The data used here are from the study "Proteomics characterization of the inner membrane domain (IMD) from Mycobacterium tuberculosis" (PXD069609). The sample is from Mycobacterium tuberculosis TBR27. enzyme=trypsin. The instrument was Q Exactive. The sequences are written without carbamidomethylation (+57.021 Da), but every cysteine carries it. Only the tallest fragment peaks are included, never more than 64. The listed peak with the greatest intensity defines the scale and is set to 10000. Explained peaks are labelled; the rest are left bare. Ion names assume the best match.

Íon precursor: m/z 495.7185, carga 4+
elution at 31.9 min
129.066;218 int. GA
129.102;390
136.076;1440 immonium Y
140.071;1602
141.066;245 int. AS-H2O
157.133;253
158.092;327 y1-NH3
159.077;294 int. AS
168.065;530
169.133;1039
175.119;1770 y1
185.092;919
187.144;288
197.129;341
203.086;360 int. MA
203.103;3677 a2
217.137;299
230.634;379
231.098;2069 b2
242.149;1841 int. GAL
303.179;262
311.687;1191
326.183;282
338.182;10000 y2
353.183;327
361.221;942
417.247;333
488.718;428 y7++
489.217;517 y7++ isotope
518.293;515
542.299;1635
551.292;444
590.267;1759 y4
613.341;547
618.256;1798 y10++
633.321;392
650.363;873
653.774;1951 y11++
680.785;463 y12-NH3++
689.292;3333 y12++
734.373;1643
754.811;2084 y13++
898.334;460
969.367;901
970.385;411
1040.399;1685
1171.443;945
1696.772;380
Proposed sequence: TEGALMAASGDRDDHDYR
Conf.: confident
Molecular formula: C79H122N26O32S
Calculated mass: 1978.8439 Da
Matched intensity: 63%
Backbone bonds with an ion: 9 of 17
Neutral mass: 1978.845 Da
Stretches of unproven order: T1-E2, G3-L5, S9-D11, R12-D14, H15-D16
Probable second peptide in the scan: HGKVEVVTDTIER [z=3] - 417.247 = y3, 518.293 = y4, 551.292 = b5, 633.321 = y5, 650.363 = b6, 734.373 = y6